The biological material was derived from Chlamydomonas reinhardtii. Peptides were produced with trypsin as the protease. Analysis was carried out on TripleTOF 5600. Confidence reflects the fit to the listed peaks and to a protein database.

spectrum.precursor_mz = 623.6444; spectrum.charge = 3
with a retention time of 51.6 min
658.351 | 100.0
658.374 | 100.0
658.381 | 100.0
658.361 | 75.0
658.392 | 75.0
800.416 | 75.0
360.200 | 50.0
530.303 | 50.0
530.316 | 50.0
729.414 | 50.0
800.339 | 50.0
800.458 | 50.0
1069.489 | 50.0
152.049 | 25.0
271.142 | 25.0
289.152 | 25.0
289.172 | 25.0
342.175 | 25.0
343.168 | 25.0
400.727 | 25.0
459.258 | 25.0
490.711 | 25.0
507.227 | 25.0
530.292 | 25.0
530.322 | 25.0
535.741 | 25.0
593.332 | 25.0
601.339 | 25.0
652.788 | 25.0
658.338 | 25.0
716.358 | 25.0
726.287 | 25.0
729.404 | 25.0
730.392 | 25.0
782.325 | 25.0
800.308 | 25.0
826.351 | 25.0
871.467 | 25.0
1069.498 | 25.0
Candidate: GGFGEHTNPTAAAGAAVAGGR (strong)
Calculated mass: 1867.8925 Da | Intensity explained: 33% | Cleavages seen: 9 of 20 | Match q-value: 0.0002 | Taxon: Chlamydomonas reinhardtii | Order not shown by the fragments: G1-N8, P9-T10, A18-R21
Marked peaks:
658.351 | 100.0 [?]
658.374 | 100.0 [?]
658.381 | 100.0 [?]
658.361 | 75.0 [y8]
658.392 | 75.0 [?]
800.416 | 75.0 [?]
360.200 | 50.0 [y4]
530.303 | 50.0 [y6]
530.316 | 50.0 [?]
729.414 | 50.0 [?]
800.339 | 50.0 [b8]
800.458 | 50.0 [?]
1069.489 | 50.0 [b11]
152.049 | 25.0 [?]
271.142 | 25.0 [internal AAAG]
289.152 | 25.0 [?]
289.172 | 25.0 [?]
342.175 | 25.0 [?]
343.168 | 25.0 [y4-NH3]
400.727 | 25.0 [y10²⁺]
459.258 | 25.0 [y5]
490.711 | 25.0 [b10-H2O²⁺]
507.227 | 25.0 [?]
530.292 | 25.0 [?]
530.322 | 25.0 [?]
535.741 | 25.0 [?]
593.332 | 25.0 [?]
601.339 | 25.0 [y7]
652.788 | 25.0 [?]
658.338 | 25.0 [?]
716.358 | 25.0 [?]
726.287 | 25.0 [?]
729.404 | 25.0 [y9]
730.392 | 25.0 [?]
782.325 | 25.0 [b8-H2O]
800.308 | 25.0 [?]
826.351 | 25.0 [?]
871.467 | 25.0 [y11]
1069.498 | 25.0 [?]